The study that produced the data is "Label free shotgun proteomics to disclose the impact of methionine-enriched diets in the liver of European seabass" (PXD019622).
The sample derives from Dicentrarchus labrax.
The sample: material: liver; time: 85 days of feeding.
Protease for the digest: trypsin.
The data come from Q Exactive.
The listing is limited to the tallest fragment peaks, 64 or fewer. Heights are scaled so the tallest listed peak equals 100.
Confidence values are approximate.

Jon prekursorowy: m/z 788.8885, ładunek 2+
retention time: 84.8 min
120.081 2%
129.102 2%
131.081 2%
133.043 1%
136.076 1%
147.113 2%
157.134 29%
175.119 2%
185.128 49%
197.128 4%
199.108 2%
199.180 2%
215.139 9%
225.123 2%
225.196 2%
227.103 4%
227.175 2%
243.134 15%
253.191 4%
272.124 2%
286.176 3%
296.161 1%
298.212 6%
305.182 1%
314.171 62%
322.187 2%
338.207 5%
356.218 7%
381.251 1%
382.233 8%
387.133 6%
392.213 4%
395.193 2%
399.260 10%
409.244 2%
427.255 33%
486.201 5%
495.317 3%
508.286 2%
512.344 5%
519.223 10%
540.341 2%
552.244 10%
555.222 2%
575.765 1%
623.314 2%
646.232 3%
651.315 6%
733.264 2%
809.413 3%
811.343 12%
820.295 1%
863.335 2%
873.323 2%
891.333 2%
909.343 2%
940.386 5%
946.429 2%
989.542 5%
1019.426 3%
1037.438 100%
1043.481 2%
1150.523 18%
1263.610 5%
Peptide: ALEILPEC[+57.0215]VC[+57.0215]SSAK, 99%
Formula: C66H113N17O23S2
Calculated monoisotopic mass: 1575.7637 Da
Protein's organism: Dicentrarchus labrax
Neutral mass: 1575.762 Da
Fragment assignments: 1037.438 (y(9)), 314.171 (b(3)), 185.128 (b(2)), 427.255 (b(4)), 157.134 (a(2)), 1150.523 (y(10)), 243.134 (int. LE), 811.343 (y(7)), 552.244 (y(5)), 399.260 (a(4)), 519.223 (y(9)^2), 215.139 (int. LE-CO), 356.218 (int. LEI), 387.133 (int. PEC[+57.0215]), 651.315 (y(6)), 338.207 (int. LEI-H2O), 486.201 (int. PEC[+57.0215]V), 512.344 (a(5)), 1263.610 (y(11)), 940.386 (y(8)), 227.103 (int. PE), 392.213 (y(4)), 1019.426 (y(9)-H2O), 286.176 (a(3)), 646.232 (int. PEC[+57.0215]VC[+57.0215]), 540.341 (b(5)), 227.175 (int. IL), 129.102 (y(1)-H2O), 199.180 (int. IL-CO), 733.264 (int. PEC[+57.0215]VC[+57.0215]S), 199.108 (int. PE-CO), 147.113 (y(1)), 225.123 (int. LE-H2O), 409.244 (b(4)-H2O), 575.765 (y(10)^2), 133.043 (C(cam) immonium), 296.161 (b(3)-H2O), 305.182 (y(3))